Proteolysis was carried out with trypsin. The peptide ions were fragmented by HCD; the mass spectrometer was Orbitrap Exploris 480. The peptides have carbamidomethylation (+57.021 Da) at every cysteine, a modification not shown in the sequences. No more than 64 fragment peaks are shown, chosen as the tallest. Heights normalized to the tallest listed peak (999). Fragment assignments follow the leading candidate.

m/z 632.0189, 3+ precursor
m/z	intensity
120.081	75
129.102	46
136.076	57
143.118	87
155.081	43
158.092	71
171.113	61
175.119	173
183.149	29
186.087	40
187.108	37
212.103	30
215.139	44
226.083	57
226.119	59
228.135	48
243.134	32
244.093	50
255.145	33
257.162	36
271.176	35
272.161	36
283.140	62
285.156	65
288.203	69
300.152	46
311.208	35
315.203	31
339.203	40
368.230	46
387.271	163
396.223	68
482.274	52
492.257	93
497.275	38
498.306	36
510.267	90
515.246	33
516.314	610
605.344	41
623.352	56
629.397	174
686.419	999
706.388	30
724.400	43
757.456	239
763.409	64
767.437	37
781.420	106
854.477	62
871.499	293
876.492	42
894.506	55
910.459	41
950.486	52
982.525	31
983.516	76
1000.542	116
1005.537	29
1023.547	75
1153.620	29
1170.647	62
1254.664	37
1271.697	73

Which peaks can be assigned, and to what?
[(143.118, "internal GI-28"), (155.081, "internal GP"), (158.092, "y1-17"), (171.113, "internal GI"), (175.119, "y1"), (186.087, "internal NA"), (212.103, "internal GPG"), (215.139, "internal IT"), (226.083, "internal EN-18"), (226.119, "internal PGA"), (228.135, "b3"), (243.134, "internal LE"), (244.093, "internal EN"), (257.162, "a4"), (271.176, "y2-17"), (272.161, "internal ITG"), (283.140, "internal GPGA"), (285.156, "b4"), (288.203, "y2"), (315.203, "y5(2+)"), (339.203, "internal PGAI"), (387.271, "y3"), (482.274, "a7"), (492.257, "b7-18"), (497.275, "internal PGAITG"), (498.306, "y4-18"), (510.267, "b7"), (516.314, "y4"), (605.344, "b8-18"), (623.352, "b8"), (629.397, "y5"), (686.419, "y6"), (706.388, "b9-18"), (724.400, "b9"), (757.456, "y7"), (763.409, "b10-18"), (781.420, "b10"), (854.477, "y8-17"), (871.499, "y8"), (876.492, "b11-18"), (894.506, "b11"), (982.525, "y9-18"), (983.516, "y9-17"), (1000.542, "y9"), (1005.537, "b12-18"), (1023.547, "b12"), (1153.620, "y11-17"), (1170.647, "y11"), (1254.664, "y12-17"), (1271.697, "y12")]

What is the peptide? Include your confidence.
GGIGPGAITGLENAGIEVLR (very strong, 99%)

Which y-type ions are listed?
y1, y2, y3, y4, y5, y6, y7, y8, y9, y11 and y12.

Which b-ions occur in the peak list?
b3, b4, b7, b8, b9, b10, b11 and b12.

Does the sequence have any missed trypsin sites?
None present.

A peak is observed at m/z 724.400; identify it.
The identity of the m/z 724.400 peak is b9: the first 9 residues (GGIGPGAIT), charge 1+.